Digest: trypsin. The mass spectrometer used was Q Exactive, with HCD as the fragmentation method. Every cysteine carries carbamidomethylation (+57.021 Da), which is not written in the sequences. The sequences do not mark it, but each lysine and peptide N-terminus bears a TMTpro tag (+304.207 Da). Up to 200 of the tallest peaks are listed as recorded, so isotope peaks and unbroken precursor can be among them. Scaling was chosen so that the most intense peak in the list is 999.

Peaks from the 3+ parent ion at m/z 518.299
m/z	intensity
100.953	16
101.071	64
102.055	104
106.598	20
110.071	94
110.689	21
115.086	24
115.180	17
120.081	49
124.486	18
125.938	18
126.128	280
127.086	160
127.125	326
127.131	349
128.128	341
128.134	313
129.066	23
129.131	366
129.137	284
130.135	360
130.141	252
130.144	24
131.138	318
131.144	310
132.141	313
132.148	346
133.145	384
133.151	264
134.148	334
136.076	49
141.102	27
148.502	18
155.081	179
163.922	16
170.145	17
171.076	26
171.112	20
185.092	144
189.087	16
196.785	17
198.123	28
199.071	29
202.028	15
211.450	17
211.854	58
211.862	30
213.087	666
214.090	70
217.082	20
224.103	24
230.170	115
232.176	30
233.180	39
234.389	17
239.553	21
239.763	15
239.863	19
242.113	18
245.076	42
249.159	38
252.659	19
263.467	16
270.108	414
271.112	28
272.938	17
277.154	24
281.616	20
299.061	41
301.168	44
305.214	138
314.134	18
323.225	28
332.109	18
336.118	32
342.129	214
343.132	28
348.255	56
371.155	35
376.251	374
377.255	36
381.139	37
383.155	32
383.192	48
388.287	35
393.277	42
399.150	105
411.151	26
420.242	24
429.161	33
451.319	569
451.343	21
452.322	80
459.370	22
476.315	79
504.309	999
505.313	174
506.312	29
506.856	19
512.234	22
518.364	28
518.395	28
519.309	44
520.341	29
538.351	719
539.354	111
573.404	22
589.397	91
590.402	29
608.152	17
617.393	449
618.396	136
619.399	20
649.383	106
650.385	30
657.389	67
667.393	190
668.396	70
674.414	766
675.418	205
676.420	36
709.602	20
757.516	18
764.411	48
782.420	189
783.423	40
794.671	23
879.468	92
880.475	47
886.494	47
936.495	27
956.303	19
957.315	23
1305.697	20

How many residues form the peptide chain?
Peptide length = 9 residues.

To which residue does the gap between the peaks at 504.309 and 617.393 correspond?
Measured gap 113.084 versus residue mass 113.084: a match to leucine or isoleucine (L/I).

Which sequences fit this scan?
AQLGPDESK
Estimated confidence: high, 99%
Not ruled out: none found

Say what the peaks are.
[(451.319, "y1 +K"), (538.351, "y2 +S"), (667.393, "y3 +E"), (782.420, "y4 +D"), (879.468, "y5 +P"), (936.495, "y6 +G"), (376.251, "b1 +A"), (504.309, "b2 +Q"), (617.393, "b3 +L"), (674.414, "b4 +G"), (886.494, "b6 +PD"), (520.341, "y2-18"), (649.383, "y3-18"), (764.411, "y4-18"), (657.389, "b4-17"), (348.255, "a1"), (476.315, "a2"), (589.397, "a3"), (127.086, "int. GP-28"), (155.081, "int. GP"), (171.112, "int. LG"), (185.092, "int. PD-28"), (189.087, "int. ES-28"), (199.071, "int. ES-18"), (213.087, "int. PD"), (217.082, "int. ES"), (245.076, "int. DE"), (270.108, "int. GPD"), (332.109, "int. DES"), (342.129, "int. PDE"), (383.192, "int. LGPD"), (399.150, "int. GPDE"), (429.161, "int. PDES"), (101.071, "imm Q"), (102.055, "imm E"), (305.214, "cleaved tag"), (126.128, "reporter"), (127.125, "reporter"), (127.131, "reporter"), (128.128, "reporter"), (128.134, "reporter"), (129.131, "reporter"), (129.137, "reporter"), (130.135, "reporter"), (130.141, "reporter"), (130.144, "reporter"), (131.138, "reporter"), (131.144, "reporter"), (132.141, "reporter"), (132.148, "reporter"), (133.145, "reporter"), (133.151, "reporter"), (134.148, "reporter"), (214.090, "int. PD+i"), (271.112, "int. GPD+i"), (343.132, "int. PDE+i"), (377.255, "b1+i"), (452.322, "y1+i"), (505.313, "b2+i"), (506.312, "b2+2i"), (539.354, "y2+i"), (590.402, "a3+i"), (618.396, "b3+i"), (619.399, "b3+2i"), (650.385, "y3-18+i"), (668.396, "y3+i"), (675.418, "b4+i"), (676.420, "b4+2i"), (783.423, "y4+i"), (880.475, "y5+i")]